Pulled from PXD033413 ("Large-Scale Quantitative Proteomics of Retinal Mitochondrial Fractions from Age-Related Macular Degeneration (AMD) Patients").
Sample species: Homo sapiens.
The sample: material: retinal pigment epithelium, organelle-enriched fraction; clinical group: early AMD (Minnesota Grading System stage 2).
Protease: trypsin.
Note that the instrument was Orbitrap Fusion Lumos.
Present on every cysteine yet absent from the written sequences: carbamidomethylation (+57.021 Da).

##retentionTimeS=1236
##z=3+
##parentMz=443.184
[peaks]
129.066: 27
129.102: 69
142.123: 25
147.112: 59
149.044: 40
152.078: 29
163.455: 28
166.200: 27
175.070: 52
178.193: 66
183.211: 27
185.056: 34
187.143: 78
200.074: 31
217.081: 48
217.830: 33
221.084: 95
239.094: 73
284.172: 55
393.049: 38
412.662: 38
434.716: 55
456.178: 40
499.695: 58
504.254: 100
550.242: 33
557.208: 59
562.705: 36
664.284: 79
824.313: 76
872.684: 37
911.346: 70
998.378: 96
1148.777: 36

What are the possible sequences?
LTDSSCCGYHK
Assignment confidence: confident, 99%

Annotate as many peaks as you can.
{"129.102": "y1-H2O", "147.112": "y1", "175.070": "SS internal", "187.143": "a2", "217.081": "TD internal", "284.172": "y2", "412.662": "y6(2+)", "456.178": "y7(2+)", "499.695": "y8(2+)", "504.254": "y4", "557.208": "y9(2+)", "664.284": "y5", "824.313": "y6", "911.346": "y7", "998.378": "y8"}

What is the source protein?
Protein sel-1 homolog 3 (SEL1L3, Q68CR1), residues 561 to 571.

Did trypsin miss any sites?
There are none.